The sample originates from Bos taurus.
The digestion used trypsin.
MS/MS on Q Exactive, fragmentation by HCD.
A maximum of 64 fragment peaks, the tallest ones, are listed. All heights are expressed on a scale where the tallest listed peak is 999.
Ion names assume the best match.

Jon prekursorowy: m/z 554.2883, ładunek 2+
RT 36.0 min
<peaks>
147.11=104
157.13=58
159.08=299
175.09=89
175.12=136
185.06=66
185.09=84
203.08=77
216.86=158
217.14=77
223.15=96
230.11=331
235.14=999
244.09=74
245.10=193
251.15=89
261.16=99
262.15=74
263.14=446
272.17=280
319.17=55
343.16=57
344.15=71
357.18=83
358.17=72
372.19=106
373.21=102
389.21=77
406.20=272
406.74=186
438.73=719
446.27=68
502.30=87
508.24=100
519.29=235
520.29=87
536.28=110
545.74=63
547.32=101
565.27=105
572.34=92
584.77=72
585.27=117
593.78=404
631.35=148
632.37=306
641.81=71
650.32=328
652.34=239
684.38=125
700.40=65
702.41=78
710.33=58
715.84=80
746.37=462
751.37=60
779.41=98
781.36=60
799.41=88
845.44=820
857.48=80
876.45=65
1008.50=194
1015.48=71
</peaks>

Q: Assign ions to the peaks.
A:
ion	m/z
y1	147.11
y2	261.16
y3	389.21
y4	502.30
y5	631.35
y6	746.37
y7	845.44
y8	1008.50
b2	263.14
y3-17	372.19
a2	235.14
VDE internal	344.15

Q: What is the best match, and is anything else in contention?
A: VYVDELQNK [high, 99%]

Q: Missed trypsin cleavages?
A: The peptide contains none.

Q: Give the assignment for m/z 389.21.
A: It is y3 at m/z 389.21: the last 3 residues (QNK), charge 1+.

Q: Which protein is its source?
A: GTPase, IMAP family member 7 (LOC614871, A0ABI0NS00), residues 223 to 231; it is shared, with other genes numbering 1.

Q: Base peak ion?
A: Peak at m/z 235.14, assigned a2: the first 2 residues (VY), charge 1+, minus CO.